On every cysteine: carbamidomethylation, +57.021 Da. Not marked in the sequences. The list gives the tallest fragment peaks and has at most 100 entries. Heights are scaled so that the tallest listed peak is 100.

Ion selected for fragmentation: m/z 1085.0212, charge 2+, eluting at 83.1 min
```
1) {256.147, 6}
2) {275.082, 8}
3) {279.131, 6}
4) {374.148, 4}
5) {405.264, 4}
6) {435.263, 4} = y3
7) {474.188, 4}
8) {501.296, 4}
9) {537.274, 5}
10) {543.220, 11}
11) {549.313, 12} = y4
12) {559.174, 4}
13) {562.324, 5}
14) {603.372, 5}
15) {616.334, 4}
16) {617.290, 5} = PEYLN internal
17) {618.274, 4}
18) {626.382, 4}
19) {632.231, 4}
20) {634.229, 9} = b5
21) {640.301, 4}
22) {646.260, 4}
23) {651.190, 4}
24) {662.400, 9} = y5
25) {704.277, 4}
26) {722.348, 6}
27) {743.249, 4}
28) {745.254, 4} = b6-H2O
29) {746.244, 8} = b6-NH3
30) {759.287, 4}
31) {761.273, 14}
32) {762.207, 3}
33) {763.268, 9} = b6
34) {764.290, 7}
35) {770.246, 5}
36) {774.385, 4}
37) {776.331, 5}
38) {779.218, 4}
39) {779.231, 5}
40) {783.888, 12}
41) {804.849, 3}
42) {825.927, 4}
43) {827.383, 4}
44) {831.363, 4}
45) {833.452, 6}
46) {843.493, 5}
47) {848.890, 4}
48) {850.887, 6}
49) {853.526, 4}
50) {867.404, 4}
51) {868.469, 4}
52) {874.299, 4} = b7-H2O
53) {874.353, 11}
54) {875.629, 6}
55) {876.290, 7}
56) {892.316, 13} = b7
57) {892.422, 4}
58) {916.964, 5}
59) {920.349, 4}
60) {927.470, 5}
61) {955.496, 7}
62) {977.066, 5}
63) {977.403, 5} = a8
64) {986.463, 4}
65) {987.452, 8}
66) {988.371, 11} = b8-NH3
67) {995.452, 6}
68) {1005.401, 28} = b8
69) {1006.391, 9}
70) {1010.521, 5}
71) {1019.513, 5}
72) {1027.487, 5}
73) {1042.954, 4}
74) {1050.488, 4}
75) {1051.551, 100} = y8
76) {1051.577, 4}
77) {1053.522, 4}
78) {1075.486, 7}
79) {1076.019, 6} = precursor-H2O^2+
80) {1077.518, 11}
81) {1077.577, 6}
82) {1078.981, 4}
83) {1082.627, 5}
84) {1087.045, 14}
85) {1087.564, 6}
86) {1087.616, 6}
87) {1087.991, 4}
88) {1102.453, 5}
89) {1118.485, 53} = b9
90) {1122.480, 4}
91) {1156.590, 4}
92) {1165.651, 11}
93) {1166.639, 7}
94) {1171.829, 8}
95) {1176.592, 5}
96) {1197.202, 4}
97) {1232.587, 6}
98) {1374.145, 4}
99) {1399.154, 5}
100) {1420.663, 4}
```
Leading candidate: IMDNCEELIPEYLNFIR
How sure: 0.99
Calculated mass: 2168.0282 Da | Backbone bonds with an ion: 8 of 16 | Precursor neutral mass: 2168.028 Da

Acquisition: The sample is from Homo sapiens. Tissue ground under liquid nitrogen, lysed, TCA precipitated, trypsin digested; phosphopeptides enriched by IMAC; nanoElute reversed-phase gradient, timsTOF Pro in PASEF mode. Sample conditions: material: esophagogastric junction tissue. Digestion enzyme: trypsin.